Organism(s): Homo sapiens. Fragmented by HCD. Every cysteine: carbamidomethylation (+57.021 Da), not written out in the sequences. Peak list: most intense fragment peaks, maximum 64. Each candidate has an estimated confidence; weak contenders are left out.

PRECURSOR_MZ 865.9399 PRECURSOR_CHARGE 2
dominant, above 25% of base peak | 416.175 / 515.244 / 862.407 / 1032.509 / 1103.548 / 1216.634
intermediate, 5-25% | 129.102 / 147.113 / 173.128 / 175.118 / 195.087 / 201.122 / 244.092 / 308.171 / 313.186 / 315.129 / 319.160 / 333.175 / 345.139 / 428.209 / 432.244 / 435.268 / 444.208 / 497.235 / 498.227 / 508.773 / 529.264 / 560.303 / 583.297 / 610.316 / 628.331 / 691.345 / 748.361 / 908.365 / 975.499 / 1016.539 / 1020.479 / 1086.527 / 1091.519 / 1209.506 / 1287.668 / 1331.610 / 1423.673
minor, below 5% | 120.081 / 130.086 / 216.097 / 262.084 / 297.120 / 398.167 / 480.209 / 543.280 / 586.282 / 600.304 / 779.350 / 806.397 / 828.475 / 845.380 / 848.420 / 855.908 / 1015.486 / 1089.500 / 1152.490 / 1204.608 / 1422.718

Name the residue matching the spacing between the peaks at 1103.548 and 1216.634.
The gap is 113.086, which matches leucine or isoleucine (L/I), residue mass 113.084.

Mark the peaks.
{"y1-H2O": 129.102, "y1-NH3": 130.086, "y1": 147.113, "a2": 173.128, "b2": 201.122, "internal DQ-CO": 216.097, "internal DQ": 244.092, "internal QAI": 313.186, "internal DQA": 315.129, "y3": 319.160, "internal TDQ": 345.139, "internal TDQA": 416.175, "y4": 432.244, "b4": 444.208, "b5-H2O": 497.235, "b5": 515.244, "y5-NH3": 543.280, "y5": 560.303, "y12-NH3++": 600.304, "b6-H2O": 610.316, "b6": 628.331, "y6": 691.345, "y7": 748.361, "y8-NH3": 845.380, "y8": 862.407, "y9": 975.499, "y10-NH3": 1015.486, "y10": 1032.509, "y11-NH3": 1086.527, "y11": 1103.548, "y12": 1216.634, "y13": 1287.668}

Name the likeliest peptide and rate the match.
VTDQAIAGLNGMQLGDK
Certainty: 99%
Next best: none in contention